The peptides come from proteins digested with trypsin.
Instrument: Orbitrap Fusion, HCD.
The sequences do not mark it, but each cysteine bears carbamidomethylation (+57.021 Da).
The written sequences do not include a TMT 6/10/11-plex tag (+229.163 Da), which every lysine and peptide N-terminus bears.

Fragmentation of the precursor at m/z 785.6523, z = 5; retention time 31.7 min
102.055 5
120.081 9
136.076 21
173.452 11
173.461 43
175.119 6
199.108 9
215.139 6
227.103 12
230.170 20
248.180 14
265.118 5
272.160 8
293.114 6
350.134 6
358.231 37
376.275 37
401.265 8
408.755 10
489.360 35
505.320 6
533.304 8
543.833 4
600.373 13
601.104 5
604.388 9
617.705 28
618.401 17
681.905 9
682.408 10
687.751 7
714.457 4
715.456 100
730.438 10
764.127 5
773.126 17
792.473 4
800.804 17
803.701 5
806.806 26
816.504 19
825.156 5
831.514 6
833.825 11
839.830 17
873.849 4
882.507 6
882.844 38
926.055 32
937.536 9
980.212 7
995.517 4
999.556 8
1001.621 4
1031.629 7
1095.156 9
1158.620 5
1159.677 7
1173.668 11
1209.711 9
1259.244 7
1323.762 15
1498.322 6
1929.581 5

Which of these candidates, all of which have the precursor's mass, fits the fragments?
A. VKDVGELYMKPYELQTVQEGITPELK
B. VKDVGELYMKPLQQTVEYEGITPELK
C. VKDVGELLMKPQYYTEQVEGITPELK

B, that is, VKDVGELYMKPLQQTVEYEGITPELK. Matched b and y ions stand at 15 for A, 25 for B and 14 for C.

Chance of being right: 0.99
Fragment ions: 376.275 = y1; 489.360 = y2; 618.401 = y3; 715.456 = y4; 358.231 = y4²⁺; 816.504 = y5; 408.755 = y5²⁺; 401.265 = b3²⁺; 543.833 = b6²⁺; 600.373 = b7²⁺; 681.905 = b8²⁺; 926.055 = b10²⁺; 617.705 = b10³⁺; 687.751 = b12³⁺; 1095.156 = b13²⁺; 730.438 = b13³⁺; 773.126 = b14³⁺; 1209.711 = b15²⁺; 806.806 = b15³⁺; 1259.244 = b16²⁺; 839.830 = b16³⁺; 1323.762 = b17²⁺; 882.844 = b17³⁺; 980.212 = b19³⁺; 1498.322 = b20²⁺; 199.108 = internal-TP; 215.139 = internal-IT; 227.103 = internal-PE; 265.118 = internal-EY-CO; 272.160 = internal-GIT; 293.114 = internal-EY; 350.134 = internal-YEG; 102.055 = imm E; 136.076 = imm Y; 230.170 = cleaved tag; 682.408 = b8²⁺ iso1